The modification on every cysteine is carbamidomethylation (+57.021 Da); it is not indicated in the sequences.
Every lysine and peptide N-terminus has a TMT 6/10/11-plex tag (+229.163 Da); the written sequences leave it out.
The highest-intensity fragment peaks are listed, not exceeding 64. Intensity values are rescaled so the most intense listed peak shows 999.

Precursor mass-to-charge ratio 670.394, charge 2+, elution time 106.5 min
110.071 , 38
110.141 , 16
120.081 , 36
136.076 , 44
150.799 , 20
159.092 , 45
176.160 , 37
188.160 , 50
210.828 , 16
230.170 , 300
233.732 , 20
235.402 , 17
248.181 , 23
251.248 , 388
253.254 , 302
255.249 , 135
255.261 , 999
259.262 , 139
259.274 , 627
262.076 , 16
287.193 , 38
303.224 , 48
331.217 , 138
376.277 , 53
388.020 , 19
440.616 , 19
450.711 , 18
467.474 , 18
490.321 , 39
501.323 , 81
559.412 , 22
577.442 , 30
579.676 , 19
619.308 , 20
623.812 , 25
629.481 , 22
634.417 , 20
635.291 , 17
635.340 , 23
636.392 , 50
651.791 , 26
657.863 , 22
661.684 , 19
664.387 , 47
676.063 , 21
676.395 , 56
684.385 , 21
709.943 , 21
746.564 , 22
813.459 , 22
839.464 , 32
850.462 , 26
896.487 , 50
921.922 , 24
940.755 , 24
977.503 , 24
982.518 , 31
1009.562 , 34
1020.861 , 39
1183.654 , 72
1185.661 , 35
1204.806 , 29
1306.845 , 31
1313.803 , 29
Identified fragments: 376.28 [y1 +K], 490.32 [y2 +N], 676.40 [y3 +W], 839.46 [y4 +Y], 896.49 [y5 +G], 1009.56 [y6 +I], 331.22 [b1 +T], 501.32 [b3 +IG], 664.39 [b4 +Y], 850.46 [b5 +W], 303.22 [a1], 636.39 [a4], 136.08 [imm(Y)], 159.09 [imm(W)], 230.17 [whole tag]
Proposed peptide: TIGYWNK [90%]
Elemental formula: C58[13C]8H100N12[15N]2O15; Calculated monoisotopic mass: 1338.7702 Da; Explained intensity: 22%; Cleavages seen: 6 of 6; Observed mass: 1338.773 Da; Residues the ladder does not order: none

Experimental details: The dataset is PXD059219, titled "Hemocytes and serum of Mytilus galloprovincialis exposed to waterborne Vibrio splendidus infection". Species of origin: Mytilus galloprovincialis. Conditions of this sample: run type: fraction series; material: hemocytes; tmt mix: 5 control and 5 Vibrio splendidus infected pools; fraction: high pH fraction 8. Cleaved with trypsin. Mass spectrometer used: LTQ Orbitrap Elite.